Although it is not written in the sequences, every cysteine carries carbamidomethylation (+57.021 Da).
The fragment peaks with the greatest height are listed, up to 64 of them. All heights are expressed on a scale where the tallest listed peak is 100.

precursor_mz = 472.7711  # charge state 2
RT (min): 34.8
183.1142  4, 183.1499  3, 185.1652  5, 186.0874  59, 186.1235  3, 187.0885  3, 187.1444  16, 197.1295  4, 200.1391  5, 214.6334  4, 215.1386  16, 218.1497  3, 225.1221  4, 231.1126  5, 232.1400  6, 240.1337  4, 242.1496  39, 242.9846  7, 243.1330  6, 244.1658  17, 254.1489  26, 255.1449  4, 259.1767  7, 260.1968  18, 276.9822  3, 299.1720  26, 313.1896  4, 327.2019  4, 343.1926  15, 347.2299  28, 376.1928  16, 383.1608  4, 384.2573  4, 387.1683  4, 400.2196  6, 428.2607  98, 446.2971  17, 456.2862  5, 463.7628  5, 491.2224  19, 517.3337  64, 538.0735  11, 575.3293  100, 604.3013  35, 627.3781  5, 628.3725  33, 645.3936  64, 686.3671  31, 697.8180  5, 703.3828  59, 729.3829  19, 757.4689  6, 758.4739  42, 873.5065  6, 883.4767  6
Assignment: ANIQAVSLK isolated at M+1
Confidence: fair, 75%
Competing matches: AN[+0.9840]IQAVSLK, speculative, 15%
The extra dalton could be deamidation or an isotope peak.
Protein's organism: Homo sapiens | Neutral mass: 943.528 Da (M+1 peak)
Interpreted peaks under the best match: 186.0874 = b2+, 187.0885 = b2+ isotope, 215.1386 = y4-NH3++, 260.1968 = y2+, 299.1720 = b3+, 313.1896 = int(IQA), 347.2299 = y3+, 446.2971 = y4+, 517.3337 = y5+, 627.3781 = y6-H2O+, 628.3725 = y6-NH3+, 645.3936 = y6+, 758.4739 = y7+

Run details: The biological source of the sample is Homo sapiens. Recorded for this sample: material: exosomes (extracellular vesicles) from AML blasts; clinical group: acute myeloid leukemia; method: LC-MS/MS, Q Exactive. The proteins had been digested by trypsin. Fragmentation: HCD.